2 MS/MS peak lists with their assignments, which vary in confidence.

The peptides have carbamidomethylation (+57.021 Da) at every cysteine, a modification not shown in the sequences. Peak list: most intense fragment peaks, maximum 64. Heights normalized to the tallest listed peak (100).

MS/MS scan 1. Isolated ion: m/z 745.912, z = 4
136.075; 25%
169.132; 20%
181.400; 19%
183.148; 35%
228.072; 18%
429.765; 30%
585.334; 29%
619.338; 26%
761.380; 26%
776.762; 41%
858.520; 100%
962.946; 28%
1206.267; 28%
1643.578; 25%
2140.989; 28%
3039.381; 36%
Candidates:
1. ASSPVPLPPVTHLDLTPSPDVPLTIMKR picked at isotope +2: 60%
Peak identities: 858.520 = y7; 429.765 = y7++; 585.334 = y10++

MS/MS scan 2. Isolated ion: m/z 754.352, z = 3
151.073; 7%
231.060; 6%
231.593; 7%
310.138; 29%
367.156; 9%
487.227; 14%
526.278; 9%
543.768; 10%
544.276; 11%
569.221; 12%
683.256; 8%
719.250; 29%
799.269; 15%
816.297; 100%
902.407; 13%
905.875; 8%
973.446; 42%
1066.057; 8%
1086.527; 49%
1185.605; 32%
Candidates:
1. AFGHIFNDALVFLPPN(deam)GSDND: 70%
2. AFGHIFNDALVFLPPNGSDN(deam)D: 15%
Peak identities under the best match: 719.250 = y7; 816.297 = y8; 526.278 = b5; 902.407 = b8; 973.446 = b9; 487.227 = b9++; 1086.527 = b10; 543.768 = b10++; 1185.605 = b11; 231.060 = y2-NH3; 799.269 = y8-NH3; 310.138 = int(PPN(deam))

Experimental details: Digested with trypsin. Mass spectrometer: Q Exactive. Fragmentation method: HCD.